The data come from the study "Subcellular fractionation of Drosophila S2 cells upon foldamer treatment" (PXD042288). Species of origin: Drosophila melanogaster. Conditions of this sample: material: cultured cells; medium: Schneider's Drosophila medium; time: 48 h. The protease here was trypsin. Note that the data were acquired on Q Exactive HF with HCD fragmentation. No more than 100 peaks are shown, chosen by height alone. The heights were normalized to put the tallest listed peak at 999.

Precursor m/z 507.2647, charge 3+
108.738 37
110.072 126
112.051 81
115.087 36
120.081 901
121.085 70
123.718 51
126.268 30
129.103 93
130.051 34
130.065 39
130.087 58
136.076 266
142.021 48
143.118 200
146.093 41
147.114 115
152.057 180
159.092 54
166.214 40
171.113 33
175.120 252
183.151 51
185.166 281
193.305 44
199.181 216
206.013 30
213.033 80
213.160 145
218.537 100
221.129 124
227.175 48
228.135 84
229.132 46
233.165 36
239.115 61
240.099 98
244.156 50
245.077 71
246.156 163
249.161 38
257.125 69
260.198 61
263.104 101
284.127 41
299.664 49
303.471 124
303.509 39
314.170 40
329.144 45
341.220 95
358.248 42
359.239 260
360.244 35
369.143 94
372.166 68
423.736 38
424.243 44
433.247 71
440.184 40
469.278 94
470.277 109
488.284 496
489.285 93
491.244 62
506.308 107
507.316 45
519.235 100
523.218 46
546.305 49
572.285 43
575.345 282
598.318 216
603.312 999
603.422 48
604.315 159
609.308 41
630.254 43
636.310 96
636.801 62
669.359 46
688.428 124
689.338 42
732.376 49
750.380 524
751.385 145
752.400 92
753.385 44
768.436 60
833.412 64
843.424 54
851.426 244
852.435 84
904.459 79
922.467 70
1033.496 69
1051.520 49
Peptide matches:
1. IVQQEATFDELAR - 0.99
Mods: none
Chemical formula: C66H106N18O23
Calculated monoisotopic mass: 1518.7678 Da
Share of listed intensity explained: 58%
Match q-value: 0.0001
Protein: Putative peptidyl-prolyl cis-trans isomerase dodo (dod, P54353)
Species: Drosophila melanogaster
Order taken from the database: I1-V2
Identified fragments: 120.081 Imm-F; 121.085 Imm-F M+1; 175.120 y1; 185.166 a2; 213.160 b2; 228.135 int(VQ); 229.132 y2-NH3; 245.077 int(DE); 246.156 y2; 257.125 int(QQ); 263.104 int(FD); 314.170 int(ELA); 329.144 int(QEA); 341.220 b3; 359.239 y3; 360.244 y3 M+1; 469.278 b4; 470.277 y4-H2O; 488.284 y4; 489.285 y4 M+1; 598.318 b5; 603.312 y5; 604.315 y5 M+1; 669.359 b6; 732.376 y6-H2O; 750.380 y6; 751.385 y6 M+1; 752.400 b7-H2O; 753.385 b7-NH3; 833.412 y7-H2O; 851.426 y7; 852.435 y7 M+1; 904.459 y8-H2O; 922.467 y8; 1033.496 y9-H2O